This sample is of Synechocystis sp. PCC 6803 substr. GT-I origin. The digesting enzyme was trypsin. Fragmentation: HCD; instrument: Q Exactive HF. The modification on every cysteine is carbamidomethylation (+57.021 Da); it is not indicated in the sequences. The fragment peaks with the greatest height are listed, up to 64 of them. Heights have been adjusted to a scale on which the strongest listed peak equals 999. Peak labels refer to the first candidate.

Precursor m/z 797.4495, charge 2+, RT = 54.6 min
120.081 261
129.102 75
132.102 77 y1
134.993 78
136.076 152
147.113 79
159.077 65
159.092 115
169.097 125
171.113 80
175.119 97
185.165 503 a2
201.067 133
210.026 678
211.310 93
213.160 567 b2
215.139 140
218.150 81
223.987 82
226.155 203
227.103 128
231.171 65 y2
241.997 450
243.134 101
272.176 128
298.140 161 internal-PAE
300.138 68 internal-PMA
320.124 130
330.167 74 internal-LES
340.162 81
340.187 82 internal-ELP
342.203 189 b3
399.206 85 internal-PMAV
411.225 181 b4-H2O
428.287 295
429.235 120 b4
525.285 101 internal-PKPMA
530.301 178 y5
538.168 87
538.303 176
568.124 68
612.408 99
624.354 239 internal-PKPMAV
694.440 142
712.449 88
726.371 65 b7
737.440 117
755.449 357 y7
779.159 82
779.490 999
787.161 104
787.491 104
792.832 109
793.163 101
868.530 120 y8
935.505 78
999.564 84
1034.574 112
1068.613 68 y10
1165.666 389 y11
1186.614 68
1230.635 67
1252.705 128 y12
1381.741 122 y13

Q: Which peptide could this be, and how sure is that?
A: VLESPAELPKPMAVI
Assignment confidence: very strong
Probable co-eluting peptide: FGDFQCNIALPLAK, charge 2, m/z 797.41; its peaks: y1 147.113, y2 218.150, b3 320.124, y4 428.287, y6 612.408, y9 999.564